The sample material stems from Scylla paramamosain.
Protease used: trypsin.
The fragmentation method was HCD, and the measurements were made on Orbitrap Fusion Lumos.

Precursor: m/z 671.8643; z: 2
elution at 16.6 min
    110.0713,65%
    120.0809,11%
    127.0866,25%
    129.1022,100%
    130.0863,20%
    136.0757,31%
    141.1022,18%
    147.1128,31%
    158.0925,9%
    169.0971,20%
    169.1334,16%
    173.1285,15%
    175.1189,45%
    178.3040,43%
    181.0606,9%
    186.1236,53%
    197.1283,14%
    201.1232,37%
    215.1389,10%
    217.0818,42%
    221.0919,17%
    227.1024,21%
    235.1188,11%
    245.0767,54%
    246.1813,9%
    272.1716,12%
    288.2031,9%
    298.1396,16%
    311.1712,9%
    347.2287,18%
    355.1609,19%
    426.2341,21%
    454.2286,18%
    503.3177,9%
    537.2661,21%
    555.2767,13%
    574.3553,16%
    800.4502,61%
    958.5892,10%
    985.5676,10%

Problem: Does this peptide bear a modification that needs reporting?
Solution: None.

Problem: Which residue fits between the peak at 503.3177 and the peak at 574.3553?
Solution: The two peaks differ by 71.0376; this matches alanine (A), residue mass 71.0371.

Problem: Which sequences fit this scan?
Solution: DEIGKPEAGVTVK
Confidence in the match: 99%

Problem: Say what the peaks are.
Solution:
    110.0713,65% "none"
    120.0809,11% "none"
    127.0866,25% "none"
    129.1022,100% "y(1)-H2O"
    130.0863,20% "y(1)-NH3"
    136.0757,31% "none"
    141.1022,18% "none"
    147.1128,31% "y(1)"
    158.0925,9% "none"
    169.0971,20% "none"
    169.1334,16% "none"
    173.1285,15% "none"
    175.1189,45% "none"
    178.3040,43% "none"
    181.0606,9% "none"
    186.1236,53% "none"
    197.1283,14% "none"
    201.1232,37% "none"
    215.1389,10% "none"
    217.0818,42% "a(2)"
    221.0919,17% "none"
    227.1024,21% "none"
    235.1188,11% "none"
    245.0767,54% "b(2)"
    246.1813,9% "y(2)"
    272.1716,12% "none"
    288.2031,9% "none"
    298.1396,16% "int(PEA)"
    311.1712,9% "none"
    347.2287,18% "y(3)"
    355.1609,19% "int(PEAG)"
    426.2341,21% "int(KPEA)"
    454.2286,18% "int(PEAGV)"
    503.3177,9% "y(5)"
    537.2661,21% "none"
    555.2767,13% "int(PEAGVT)"
    574.3553,16% "y(6)"
    800.4502,61% "y(8)"
    958.5892,10% "none"
    985.5676,10% "y(10)"